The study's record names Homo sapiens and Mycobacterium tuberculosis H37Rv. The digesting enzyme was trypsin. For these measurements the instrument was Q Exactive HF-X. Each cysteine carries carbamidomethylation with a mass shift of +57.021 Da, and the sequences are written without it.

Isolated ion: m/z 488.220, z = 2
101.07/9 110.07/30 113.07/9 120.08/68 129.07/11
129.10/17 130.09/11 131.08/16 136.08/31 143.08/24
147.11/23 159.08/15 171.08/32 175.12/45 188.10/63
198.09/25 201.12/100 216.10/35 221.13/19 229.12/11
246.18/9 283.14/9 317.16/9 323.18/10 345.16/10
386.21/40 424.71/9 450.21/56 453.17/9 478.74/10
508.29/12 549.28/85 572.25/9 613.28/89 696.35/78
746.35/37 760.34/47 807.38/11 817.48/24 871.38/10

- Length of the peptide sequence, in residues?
  It has 8 residues.

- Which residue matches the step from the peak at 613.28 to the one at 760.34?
  The spacing of 147.06 matches phenylalanine (F), whose residue mass is 147.07.

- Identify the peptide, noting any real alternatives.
  #1 NTFYGM[Oxidation]AR [99%]

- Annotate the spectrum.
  {"613.28": "y5", "549.28": "y5-CH4SO", "696.35": "y6-CH4SO", "120.08": "imm F", "188.10": "a2", "450.21": "y4", "760.34": "y6", "175.12": "y1", "386.21": "y4-CH4SO", "216.10": "b2", "136.08": "imm Y", "198.09": "b2-H2O", "345.16": "b3-H2O"}

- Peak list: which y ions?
  y1, y4, y5 and y6.

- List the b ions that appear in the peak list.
  b2.

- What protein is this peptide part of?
  Probable acyl-CoA dehydrogenase FadE10 (fadE10, P9WQF7, Mycobacterium tuberculosis), residues 509 to 516.

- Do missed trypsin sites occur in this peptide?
  Count: 0.